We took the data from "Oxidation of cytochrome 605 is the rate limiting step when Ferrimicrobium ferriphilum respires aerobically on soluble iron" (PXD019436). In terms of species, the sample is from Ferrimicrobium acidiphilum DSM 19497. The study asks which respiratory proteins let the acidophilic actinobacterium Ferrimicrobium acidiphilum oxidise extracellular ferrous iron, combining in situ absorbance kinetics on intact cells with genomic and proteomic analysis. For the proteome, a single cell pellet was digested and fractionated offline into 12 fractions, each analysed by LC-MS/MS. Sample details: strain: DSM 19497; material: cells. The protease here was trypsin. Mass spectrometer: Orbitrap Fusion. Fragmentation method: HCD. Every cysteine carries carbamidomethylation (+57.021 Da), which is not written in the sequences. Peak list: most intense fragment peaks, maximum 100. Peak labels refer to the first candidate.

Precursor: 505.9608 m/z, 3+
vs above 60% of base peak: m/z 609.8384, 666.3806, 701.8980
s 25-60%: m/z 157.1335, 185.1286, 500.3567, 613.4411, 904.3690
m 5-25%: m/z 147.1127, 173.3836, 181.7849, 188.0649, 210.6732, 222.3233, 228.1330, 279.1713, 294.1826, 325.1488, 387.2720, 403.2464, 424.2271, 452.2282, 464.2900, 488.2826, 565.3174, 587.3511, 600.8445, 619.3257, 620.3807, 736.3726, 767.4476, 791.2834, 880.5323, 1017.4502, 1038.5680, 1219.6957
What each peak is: 666.3806 y(13)^2+, 609.8384 y(12)^2+, 701.8980 y(14)^2+, 157.1335 a(2), 185.1286 b(2), 767.4476 y(7), 880.5323 y(8), 294.1826 y(2), 620.3807 y(6), 147.1127 y(1), 464.2900 y(4)
Peptide call: IAIGSGHIFGVGLFK, 0.99
Mods: none | Formula: C73H114N18O17 | Mass error: -0.2 ppm | Intensity explained: 54% | Bond coverage: 9 of 14 | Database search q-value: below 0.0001 | Neutral mass: 1514.861 Da